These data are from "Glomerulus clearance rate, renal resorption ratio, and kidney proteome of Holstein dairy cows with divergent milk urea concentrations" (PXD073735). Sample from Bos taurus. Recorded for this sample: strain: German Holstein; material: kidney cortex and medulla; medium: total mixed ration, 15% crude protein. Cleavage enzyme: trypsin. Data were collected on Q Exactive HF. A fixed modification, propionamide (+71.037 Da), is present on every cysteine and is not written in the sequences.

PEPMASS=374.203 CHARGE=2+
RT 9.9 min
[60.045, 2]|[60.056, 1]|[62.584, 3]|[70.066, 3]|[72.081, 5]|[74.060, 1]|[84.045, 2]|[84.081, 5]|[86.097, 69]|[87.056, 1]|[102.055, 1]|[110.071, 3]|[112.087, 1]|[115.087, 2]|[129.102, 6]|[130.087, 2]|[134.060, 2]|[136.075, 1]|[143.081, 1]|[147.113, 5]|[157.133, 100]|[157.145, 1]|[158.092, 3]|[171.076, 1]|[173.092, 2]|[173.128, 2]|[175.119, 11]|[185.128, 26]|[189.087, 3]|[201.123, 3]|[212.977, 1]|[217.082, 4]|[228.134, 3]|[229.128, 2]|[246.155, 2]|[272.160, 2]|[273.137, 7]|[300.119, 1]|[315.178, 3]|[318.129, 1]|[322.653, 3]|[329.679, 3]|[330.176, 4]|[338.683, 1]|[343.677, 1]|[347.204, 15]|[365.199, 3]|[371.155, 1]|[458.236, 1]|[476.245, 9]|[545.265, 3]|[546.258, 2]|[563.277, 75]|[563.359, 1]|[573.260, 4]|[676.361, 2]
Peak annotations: y1 +R (175.119); y2 +A (246.155); y3 +T (347.204); y4 +E (476.245); y5 +S (563.277); y6 +L (676.361); y6²⁺ (338.683); b2 +AL (185.128); b3 +S (272.160); y1-NH3 (158.092); y2-NH3 (229.128); y3-NH3 (330.176); y4-H2O (458.236); y5-H2O (545.265); y5-H2O²⁺ (273.137); y6-H2O²⁺ (329.679); a2 (157.133); parent-H2O²⁺ (365.199); internal-TA (173.092); internal-LS-CO (173.128); internal-SE-CO (189.087); internal-LS (201.123); internal-SE (217.082); internal-SET-H2O (300.119); internal-SET (318.129); immonium S (60.045); immonium T (74.060); immonium E-H2O (84.045); immonium L/I (86.097); immonium E (102.055); immonium R-NH3 (112.087)
Top hit: ALSETAR, 0.99
Modified residues: none | Theoretical neutral mass: 746.3923 Da | Measured neutral mass: 746.391 Da | Residues whose order the peaks leave open: none